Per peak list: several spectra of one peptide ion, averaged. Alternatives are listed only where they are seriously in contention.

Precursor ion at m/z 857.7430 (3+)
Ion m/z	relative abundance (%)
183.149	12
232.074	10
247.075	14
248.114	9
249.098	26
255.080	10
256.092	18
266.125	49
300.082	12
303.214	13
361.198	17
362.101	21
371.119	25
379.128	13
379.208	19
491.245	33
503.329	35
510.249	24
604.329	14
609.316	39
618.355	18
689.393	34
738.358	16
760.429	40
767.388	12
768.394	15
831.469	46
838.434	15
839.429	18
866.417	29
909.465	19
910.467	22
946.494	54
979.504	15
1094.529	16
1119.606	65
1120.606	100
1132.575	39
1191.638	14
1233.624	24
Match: HQLMVEQLDN[+0.9840]ETWDAAADTVRK (secure)
Mods: deamidation on N10 | Calculated mass: 2570.2071 Da | Bond coverage: 17 of 21 | From protein: Co-chaperone protein HscB (hscB, P0A6L9) | Taxon: Escherichia coli | Order taken from the database: H1-Q2, N10-E11, T19-V20, R21-K22
Fragment matches:
303.214,y2
503.329,y4
618.355,y5
689.393,y6
760.429,y7
831.469,y8
946.494,y9
1132.575,y10
1233.624,y11
266.125,b2
379.208,b3
510.249,b4
609.316,b5
738.358,b6
866.417,b7
979.504,b8
1094.529,b9
248.114,b2-H2O
249.098,b2-NH3
361.198,b3-H2O
838.434,a7

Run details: The origin of the sample is Escherichia coli. The data were collected using HCD fragmentation.